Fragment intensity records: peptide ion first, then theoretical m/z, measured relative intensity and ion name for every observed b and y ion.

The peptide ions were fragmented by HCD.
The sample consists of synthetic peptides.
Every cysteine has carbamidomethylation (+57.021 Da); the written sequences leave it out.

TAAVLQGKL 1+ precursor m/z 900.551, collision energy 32
```text
• 173.092 — 160 b(2)+
• 244.129 — 850 b(3)+
• 260.197 — 190 y(2)+
• 317.218 — 250 y(3)+
• 343.198 — 1000 b(4)+
• 445.277 — 480 y(4)+
• 456.282 — 390 b(5)+
• 558.361 — 460 y(5)+
• 584.340 — 120 b(6)+
• 641.362 — 90 b(7)+
• 657.429 — 150 y(6)+
• 728.466 — 90 y(7)+
• 769.457 — 90 b(8)+
```

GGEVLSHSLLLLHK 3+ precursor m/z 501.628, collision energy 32
```text
• 115.050 — 470 b(2)+
• 147.113 — 130 y(1)+
• 244.093 — 640 b(3)+
• 284.172 — 360 y(2)+
• 343.161 — 120 b(4)+
• 397.256 — 250 y(3)+
• 480.803 — 520 y(8)++
• 510.340 — 240 y(4)+
• 524.319 — 740 y(9)++
• 580.861 — 1000 y(10)++
• 623.424 — 190 y(5)+
• 630.395 — 880 y(11)++
• 694.917 — 160 y(12)++
• 736.508 — 140 y(6)+
• 767.368 — 30 b(8)+
• 823.540 — 450 y(7)+
• 960.599 — 80 y(8)+
• 1047.631 — 120 y(9)+
```

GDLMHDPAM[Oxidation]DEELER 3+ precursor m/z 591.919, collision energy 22
```text
• 175.119 — 125 y(1)+
• 286.140 — 125 b(3)+
• 304.162 — 188 y(2)+
• 395.682 — 125 y(6)++
• 417.246 — 250 y(3)+
• 419.182 — 250 b(8)++
• 469.200 — 438 y(7)++
• 492.699 — 750 b(9)++
• 546.288 — 562 y(4)+
• 550.213 — 500 b(10)++
• 553.245 — 125 y(9)++
• 614.734 — 375 b(11)++
• 669.266 — 188 b(6)+
• 675.331 — 312 y(5)+
• 679.255 — 250 b(12)++
• 735.797 — 125 b(13)++
• 744.808 — 312 y(12)++
• 790.358 — 1000 y(6)+
• 801.350 — 250 y(13)++
• 837.356 — 500 b(8)+
• 937.393 — 312 y(7)+
• 984.391 — 188 b(9)+
```